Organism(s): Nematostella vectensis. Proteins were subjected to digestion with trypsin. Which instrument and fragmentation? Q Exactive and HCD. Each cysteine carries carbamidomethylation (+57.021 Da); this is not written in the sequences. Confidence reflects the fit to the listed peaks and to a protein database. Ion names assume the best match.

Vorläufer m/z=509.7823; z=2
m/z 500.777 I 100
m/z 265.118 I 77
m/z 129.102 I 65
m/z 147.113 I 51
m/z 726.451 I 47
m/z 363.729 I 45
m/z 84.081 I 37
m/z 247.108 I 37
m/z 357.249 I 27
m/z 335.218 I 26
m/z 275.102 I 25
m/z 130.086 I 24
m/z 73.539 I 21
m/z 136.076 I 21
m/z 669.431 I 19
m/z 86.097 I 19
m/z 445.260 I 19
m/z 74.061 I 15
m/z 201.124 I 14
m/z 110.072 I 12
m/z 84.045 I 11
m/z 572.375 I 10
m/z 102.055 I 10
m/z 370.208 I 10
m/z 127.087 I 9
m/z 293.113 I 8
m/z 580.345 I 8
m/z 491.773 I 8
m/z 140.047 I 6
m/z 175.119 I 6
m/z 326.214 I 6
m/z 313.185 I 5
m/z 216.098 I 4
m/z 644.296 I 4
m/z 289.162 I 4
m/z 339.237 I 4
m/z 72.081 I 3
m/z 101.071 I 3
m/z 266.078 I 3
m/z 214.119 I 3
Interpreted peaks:
147.113: y1+
357.249: y3+
572.375: y5+
669.431: y6+
335.218: y6++
726.451: y7+
363.729: y7++
445.260: y8++
293.113: b2+
129.102: y1-H2O+
130.086: y1-NH3+
339.237: y3-H2O+
326.214: y6-H2O++
275.102: b2-H2O+
102.055: a1+
265.118: a2+
500.777: p-H2O++
313.185: int(PSK)
370.208: int(GPSK)
84.045: E-H2O immonium
84.081: K-NH3 immonium
86.097: L/I immonium
136.076: Y immonium
Leading candidate: EYGPSKPLK
Chance of being right: 99%
Chemical formula: C47H75N11O14 | Calculated mass: 1017.5495 Da | Precursor error: +0.5 ppm | Intensity explained: 81% | Bonds covered: 6 of 8 | From protein: Adenosylhomocysteinase (NEMVEDRAFT_v1g234207, A7RME1) | Residues: 40-48 | Organism: Nematostella vectensis | Stretches of unproven order: S5-K6, P7-L8